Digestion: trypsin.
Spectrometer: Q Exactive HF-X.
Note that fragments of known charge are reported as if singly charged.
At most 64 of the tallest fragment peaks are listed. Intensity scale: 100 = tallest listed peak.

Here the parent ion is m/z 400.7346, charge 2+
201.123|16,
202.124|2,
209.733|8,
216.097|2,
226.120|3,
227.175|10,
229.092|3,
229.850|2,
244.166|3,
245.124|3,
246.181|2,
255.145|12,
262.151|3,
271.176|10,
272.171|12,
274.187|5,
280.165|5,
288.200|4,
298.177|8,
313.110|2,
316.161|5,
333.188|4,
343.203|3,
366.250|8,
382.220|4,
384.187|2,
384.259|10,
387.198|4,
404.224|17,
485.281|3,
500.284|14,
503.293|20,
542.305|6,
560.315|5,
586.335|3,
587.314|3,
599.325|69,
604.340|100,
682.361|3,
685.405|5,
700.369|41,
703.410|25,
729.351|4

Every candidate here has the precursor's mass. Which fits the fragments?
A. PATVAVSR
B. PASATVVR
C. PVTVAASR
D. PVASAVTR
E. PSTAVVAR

C.

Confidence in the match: high
Peaks accounted for: 262.151 y2, 333.188 y3, 404.224 y4, 503.293 y5, 604.340 y6, 703.410 y7, 298.177 b3, 245.124 y2-NH3, 316.161 y3-NH3, 387.198 y4-NH3, 485.281 y5-H2O, 586.335 y6-H2O, 587.314 y6-NH3, 685.405 y7-H2O, 343.203 y7-H2O²⁺, 280.165 b3-H2O, 201.123 int VT